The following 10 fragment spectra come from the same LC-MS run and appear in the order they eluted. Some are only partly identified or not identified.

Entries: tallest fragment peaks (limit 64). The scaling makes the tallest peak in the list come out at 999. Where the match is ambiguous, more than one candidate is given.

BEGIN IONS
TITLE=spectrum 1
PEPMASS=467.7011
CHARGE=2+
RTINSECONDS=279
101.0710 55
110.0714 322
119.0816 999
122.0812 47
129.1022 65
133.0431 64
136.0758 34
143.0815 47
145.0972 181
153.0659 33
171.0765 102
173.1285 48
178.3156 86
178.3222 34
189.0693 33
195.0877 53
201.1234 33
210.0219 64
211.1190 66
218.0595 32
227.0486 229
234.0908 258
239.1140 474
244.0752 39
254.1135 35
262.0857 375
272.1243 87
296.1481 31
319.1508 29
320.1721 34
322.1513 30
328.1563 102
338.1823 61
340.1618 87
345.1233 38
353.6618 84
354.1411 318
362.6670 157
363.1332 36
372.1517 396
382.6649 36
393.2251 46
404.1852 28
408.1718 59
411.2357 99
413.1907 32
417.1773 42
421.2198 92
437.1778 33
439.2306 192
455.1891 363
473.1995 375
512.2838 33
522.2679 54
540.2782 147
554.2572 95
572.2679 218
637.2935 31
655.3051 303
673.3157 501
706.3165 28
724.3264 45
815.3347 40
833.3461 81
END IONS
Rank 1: TC[Carbamidomethyl]TVTHTD 99%
Calculated mass: 933.3862 Da | Explained intensity: 61% | Order taken from the database: H6-D8
Fragment ions: 110.0714 H immonium | 133.0431 C(cam) immonium | 173.1285 internal TV-CO | 201.1234 internal TV | 211.1190 internal TH-CO | 234.0908 a2 | 239.1140 internal TH | 244.0752 b2-H2O | 262.0857 b2 | 320.1721 internal VTH-H2O | 322.1513 internal THT-H2O | 328.1563 y6-H2O++ | 338.1823 internal VTH | 340.1618 internal THT | 345.1233 b3-H2O | 354.1411 y3-H2O | 363.1332 b3 | 372.1517 y3 | 408.1718 y7-H2O++ | 417.1773 y7++ | 439.2306 internal TVTH | 455.1891 y4-H2O | 473.1995 y4 | 554.2572 y5-H2O | 572.2679 y5 | 655.3051 y6-H2O | 673.3157 y6 | 815.3347 y7-H2O | 833.3461 y7

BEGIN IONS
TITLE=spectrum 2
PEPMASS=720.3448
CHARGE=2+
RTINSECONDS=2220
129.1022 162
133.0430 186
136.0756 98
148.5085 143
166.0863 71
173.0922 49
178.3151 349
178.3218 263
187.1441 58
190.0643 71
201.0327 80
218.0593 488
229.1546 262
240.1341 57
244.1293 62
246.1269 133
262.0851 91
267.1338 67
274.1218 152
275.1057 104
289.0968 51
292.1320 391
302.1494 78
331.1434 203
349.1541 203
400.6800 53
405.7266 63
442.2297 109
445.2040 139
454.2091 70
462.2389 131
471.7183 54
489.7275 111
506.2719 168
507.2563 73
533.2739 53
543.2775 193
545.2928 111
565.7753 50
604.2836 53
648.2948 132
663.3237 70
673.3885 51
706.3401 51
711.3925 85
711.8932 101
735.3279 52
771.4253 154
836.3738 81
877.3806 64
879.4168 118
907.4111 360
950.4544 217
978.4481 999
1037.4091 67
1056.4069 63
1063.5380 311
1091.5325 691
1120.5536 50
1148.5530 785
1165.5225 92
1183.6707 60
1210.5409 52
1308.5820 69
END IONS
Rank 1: SRSTSESTAALGC[Carbamidomethyl]L 99%
Calculated mass: 1438.6722 Da | Explained intensity: 62% | Order taken from the database: S1-E6
Fragment ions: 133.0430 C(cam) immonium | 173.0922 internal TA | 190.0643 internal GC[Carbamidomethyl]-CO | 218.0593 internal GC[Carbamidomethyl] | 244.1293 internal TAA | 274.1218 y2-H2O | 292.1320 y2 | 331.1434 y3-H2O | 349.1541 y3 | 445.2040 b9-H2O++ | 454.2091 b9++ | 462.2389 y4 | 489.7275 b10++ | 533.2739 y5 | 565.7753 b12-H2O++ | 648.2948 b6 | 735.3279 b7 | 836.3738 b8 | 879.4168 a9 | 907.4111 b9 | 950.4544 a10 | 978.4481 b10 | 1063.5380 a11 | 1091.5325 b11 | 1120.5536 a12 | 1148.5530 b12 | 1308.5820 b13

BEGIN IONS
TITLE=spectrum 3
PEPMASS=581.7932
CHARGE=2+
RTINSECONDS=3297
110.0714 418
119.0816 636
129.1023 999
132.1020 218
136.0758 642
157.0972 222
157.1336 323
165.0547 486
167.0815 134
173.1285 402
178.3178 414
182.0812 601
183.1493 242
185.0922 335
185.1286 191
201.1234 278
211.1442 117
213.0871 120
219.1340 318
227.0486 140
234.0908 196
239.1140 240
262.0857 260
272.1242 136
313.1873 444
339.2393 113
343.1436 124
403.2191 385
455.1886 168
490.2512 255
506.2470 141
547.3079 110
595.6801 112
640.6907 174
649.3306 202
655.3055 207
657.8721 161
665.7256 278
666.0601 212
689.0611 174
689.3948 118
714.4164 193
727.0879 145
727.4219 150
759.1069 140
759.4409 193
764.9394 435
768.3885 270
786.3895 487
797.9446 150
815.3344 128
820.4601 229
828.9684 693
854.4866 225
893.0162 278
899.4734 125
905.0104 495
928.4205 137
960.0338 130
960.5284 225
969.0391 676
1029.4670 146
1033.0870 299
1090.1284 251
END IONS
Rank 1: AIQMTQSPSSL 90%
Calculated mass: 1161.5700 Da | Explained intensity: 14% | Source protein: Immunoglobulin kappa variable 1-6 (IGKV1-6, A0A0C4DH72) | Order taken from the database: A1-I2, M4-Q6, P8-S9
Fragment ions: 132.1020 y1 | 157.1336 a2 | 185.1286 b2 | 201.1234 y2-H2O | 219.1340 y2 | 313.1873 b3 | 403.2191 y4 | 490.2512 y5

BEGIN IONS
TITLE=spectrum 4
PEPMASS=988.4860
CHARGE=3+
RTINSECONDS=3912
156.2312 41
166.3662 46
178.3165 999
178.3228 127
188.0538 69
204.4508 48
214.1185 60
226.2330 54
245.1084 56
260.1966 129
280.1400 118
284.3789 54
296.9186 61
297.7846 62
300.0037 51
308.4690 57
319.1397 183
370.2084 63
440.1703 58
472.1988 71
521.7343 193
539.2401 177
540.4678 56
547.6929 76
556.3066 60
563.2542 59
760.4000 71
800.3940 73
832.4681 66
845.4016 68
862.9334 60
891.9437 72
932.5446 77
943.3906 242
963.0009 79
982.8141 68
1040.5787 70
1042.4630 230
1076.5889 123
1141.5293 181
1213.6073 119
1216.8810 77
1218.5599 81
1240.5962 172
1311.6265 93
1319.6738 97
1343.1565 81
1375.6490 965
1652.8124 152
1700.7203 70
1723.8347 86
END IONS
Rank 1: EN[Deamidated]PPLKITENEATQNIKVEFQDELY 20% or ENPPLKITENEATQN[Deamidated]IKVEFQDELY 15% or ENPPLKITEN[Deamidated]EATQNIKVEFQDELY 15%
Fragment ions, assuming the first: 539.2401 y4 | 943.3906 y7 | 982.8141 prec-NH3+++ | 1042.4630 y8 | 1319.6738 b12-H2O

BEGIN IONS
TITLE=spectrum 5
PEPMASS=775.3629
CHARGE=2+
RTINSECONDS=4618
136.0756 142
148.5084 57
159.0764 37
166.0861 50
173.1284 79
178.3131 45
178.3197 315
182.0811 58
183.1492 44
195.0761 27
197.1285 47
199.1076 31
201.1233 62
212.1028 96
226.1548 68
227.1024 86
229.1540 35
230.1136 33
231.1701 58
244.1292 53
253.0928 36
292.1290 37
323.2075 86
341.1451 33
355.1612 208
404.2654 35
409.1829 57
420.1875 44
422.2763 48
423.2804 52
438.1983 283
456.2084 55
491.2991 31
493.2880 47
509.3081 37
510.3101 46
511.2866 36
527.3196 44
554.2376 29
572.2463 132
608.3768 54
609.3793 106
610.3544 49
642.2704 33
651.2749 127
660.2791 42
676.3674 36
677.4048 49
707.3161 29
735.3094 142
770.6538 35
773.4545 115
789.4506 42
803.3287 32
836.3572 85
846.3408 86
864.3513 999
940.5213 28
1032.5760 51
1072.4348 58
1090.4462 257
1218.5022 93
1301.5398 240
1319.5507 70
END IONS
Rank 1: HN[Deamidated]GVYYEPEQTVL 95%
Calculated mass: 1548.7096 Da | Explained intensity: 59% | Source protein: IgGFc-binding protein (FCGBP, Q9Y6R7) | Order taken from the database: H1-N2, G3-V4, P8-E9, V12-L13
Fragment ions: 136.0756 Y immonium | 173.1284 internal TV-CO | 199.1076 internal EP-CO | 201.1233 internal TV | 212.1028 internal QT-H2O | 227.1024 internal EP | 230.1136 internal QT | 231.1701 y2 | 253.0928 b2 | 355.1612 internal PEQ | 409.1829 b4 | 456.2084 internal PEQT | 554.2376 b5-H2O | 572.2463 b5 | 651.2749 b11-H2O++ | 660.2791 b11++ | 707.3161 a6 | 735.3094 b6 | 836.3572 a7 | 846.3408 b7-H2O | 864.3513 b7 | 1072.4348 b9-H2O | 1090.4462 b9 | 1218.5022 b10 | 1301.5398 b11-H2O | 1319.5507 b11

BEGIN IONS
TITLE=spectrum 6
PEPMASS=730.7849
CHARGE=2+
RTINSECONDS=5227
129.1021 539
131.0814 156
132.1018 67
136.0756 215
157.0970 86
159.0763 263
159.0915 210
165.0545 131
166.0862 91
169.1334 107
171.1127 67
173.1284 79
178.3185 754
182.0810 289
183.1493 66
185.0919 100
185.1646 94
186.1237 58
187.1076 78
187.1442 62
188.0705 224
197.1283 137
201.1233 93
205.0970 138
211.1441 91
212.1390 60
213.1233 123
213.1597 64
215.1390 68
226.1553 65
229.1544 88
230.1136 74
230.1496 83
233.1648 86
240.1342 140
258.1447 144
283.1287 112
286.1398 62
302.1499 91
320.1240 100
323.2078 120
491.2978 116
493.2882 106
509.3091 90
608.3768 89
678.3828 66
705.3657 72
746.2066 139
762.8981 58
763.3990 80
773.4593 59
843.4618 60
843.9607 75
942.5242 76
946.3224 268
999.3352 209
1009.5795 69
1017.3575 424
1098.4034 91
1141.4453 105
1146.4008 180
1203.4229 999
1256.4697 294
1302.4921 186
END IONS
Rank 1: SAVGEASIC[Carbamidomethyl]EDDW plus a sodium ion in place of a proton (+21.982 Da), site not determined 90%
Source protein: Immunoglobulin heavy constant mu (IGHM, P01871)
Fragment ions: 129.1021 internal VG-CO | 131.0814 a2 | 157.0970 internal VG | 159.0763 b2 | 159.0915 W immonium | 171.1127 internal AV | 173.1284 internal SI-CO | 201.1233 internal SI | 205.0970 y1 | 230.1496 a3 | 240.1342 b3-H2O | 258.1447 b3 | 286.1398 internal VGE | 320.1240 y2 | 746.2066 y5 | 946.3224 y7 | 1017.3575 y8 | 1141.4453 b11 | 1146.4008 y9 | 1203.4229 y10 | 1256.4697 b12 | 1302.4921 y11

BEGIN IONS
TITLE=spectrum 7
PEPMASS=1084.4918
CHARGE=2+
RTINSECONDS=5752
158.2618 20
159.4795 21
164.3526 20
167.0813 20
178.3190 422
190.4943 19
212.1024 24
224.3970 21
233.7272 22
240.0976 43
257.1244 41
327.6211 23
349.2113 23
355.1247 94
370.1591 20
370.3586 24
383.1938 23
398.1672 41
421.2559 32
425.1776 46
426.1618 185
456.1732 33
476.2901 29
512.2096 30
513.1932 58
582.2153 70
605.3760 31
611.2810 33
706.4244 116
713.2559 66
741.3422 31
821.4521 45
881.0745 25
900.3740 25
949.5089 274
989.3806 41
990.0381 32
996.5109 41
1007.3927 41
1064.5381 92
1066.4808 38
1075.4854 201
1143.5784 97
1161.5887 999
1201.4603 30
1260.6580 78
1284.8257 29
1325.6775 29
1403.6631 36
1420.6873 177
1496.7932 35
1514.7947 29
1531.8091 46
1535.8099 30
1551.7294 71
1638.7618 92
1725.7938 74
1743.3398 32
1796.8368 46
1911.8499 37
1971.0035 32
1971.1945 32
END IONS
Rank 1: QQN[Deamidated]ASSMC[Carbamidomethyl]VPDQDTAIRVF 90%
Calculated mass: 2166.9674 Da | Explained intensity: 69% | Order taken from the database: A15-I16, R17-F19
Fragment ions: 240.0976 b2-NH3 | 257.1244 b2 | 355.1247 b3-NH3 | 421.2559 y3 | 425.1776 b4-H2O | 426.1618 b4-NH3 | 456.1732 internal PDQD | 512.2096 b5-H2O | 513.1932 b5-NH3 | 605.3760 y5 | 706.4244 y6 | 821.4521 y7 | 949.5089 y8 | 989.3806 b9-H2O | 1007.3927 b9 | 1064.5381 y9 | 1075.4854 prec-H2O++ | 1143.5784 y10-H2O | 1161.5887 y10 | 1201.4603 b11-H2O | 1260.6580 y11 | 1403.6631 y12-NH3 | 1420.6873 y12 | 1551.7294 y13 | 1638.7618 y14 | 1725.7938 y15 | 1796.8368 y16 | 1911.8499 y17

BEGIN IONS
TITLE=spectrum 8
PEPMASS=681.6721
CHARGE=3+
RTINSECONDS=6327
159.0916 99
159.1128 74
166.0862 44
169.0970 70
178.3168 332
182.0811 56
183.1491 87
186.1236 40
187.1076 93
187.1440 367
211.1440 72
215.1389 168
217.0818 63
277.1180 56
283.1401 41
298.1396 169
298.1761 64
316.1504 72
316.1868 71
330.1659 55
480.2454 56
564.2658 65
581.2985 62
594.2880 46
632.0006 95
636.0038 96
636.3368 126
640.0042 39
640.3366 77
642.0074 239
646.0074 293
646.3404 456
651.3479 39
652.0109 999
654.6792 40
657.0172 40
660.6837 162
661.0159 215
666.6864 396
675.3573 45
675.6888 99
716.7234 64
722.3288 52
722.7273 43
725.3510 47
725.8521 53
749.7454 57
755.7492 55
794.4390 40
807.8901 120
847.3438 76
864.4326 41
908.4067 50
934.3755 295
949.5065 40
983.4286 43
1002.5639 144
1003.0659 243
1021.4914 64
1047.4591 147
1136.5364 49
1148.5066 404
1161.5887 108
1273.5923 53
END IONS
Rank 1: VSELPIMHQDWLNGKEF 90%
Calculated mass: 2041.9931 Da | Explained intensity: 13% | Order taken from the database: V1-S2, P5-M7, Q9-L12, G14-E16
Fragment ions: 159.0916 W immonium | 159.1128 a2 | 166.0862 y1 | 169.0970 b2-H2O | 187.1076 b2 | 277.1180 y2-H2O | 298.1396 b3-H2O | 316.1504 b3 | 480.2454 y4 | 594.2880 y5 | 807.8901 y13++ | 864.4326 y14++ | 1136.5364 y9 | 1273.5923 y10

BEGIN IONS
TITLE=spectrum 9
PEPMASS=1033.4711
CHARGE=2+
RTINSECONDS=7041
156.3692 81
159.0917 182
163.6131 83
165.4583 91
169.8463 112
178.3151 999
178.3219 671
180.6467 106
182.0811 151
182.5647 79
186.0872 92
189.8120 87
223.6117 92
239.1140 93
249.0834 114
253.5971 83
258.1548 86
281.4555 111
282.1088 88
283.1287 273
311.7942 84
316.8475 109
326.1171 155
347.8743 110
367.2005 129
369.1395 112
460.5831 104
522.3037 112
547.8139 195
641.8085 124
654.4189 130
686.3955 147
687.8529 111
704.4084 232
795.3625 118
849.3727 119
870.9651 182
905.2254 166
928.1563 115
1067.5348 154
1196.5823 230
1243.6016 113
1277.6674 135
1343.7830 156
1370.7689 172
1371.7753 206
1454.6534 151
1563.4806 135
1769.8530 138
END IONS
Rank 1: AHSILTVSEEEWNTGETY 90%
Calculated mass: 2064.9276 Da | Explained intensity: 17% | Order taken from the database: A1-L5, T6-E10, W12-E16
Fragment ions: 159.0917 W immonium | 182.0811 y1 | 283.1287 y2 | 522.3037 b5 | 704.4084 b7-H2O | 1067.5348 b10 | 1196.5823 b11

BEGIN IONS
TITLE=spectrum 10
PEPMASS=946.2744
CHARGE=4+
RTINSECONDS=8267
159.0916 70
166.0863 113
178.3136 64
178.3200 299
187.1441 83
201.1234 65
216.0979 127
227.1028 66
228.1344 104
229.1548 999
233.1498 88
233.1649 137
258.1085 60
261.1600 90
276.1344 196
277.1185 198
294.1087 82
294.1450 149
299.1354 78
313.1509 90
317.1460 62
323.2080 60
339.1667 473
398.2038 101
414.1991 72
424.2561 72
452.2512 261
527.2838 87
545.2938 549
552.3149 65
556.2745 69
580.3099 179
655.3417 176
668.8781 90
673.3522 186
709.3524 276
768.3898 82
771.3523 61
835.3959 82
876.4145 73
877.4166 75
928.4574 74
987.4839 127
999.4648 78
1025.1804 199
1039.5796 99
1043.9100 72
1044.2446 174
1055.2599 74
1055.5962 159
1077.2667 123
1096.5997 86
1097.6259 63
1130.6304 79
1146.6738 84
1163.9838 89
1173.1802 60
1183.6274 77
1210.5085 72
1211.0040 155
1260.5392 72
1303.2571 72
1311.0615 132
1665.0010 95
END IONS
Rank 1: IFPPKPKDVLTITLTPKVTCVVVDISKDDPEVQF 60%
Fragment ions: 166.0863 y1 | 233.1649 a2 | 261.1600 b2 | 276.1344 y2-H2O | 277.1185 y2-NH3 | 294.1450 y2 | 1055.2599 b29+++ | 1055.5962 b29+++ isotope | 1130.6304 b31+++ | 1146.6738 b21++ | 1303.2571 b24++ | 1665.0010 b15

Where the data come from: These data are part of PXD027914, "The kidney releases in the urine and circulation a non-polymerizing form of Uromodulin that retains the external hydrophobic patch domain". Source organism: Homo sapiens. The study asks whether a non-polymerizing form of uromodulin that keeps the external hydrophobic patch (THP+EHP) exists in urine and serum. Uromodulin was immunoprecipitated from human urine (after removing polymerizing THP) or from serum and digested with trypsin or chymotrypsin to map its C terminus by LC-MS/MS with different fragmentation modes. Sample details: method: Orbitrap Fusion Lumos, chymotrypsin digest, EThcD. The protein sample was treated with chymotrypsin for digestion. The spectra were recorded with HCD fragmentation.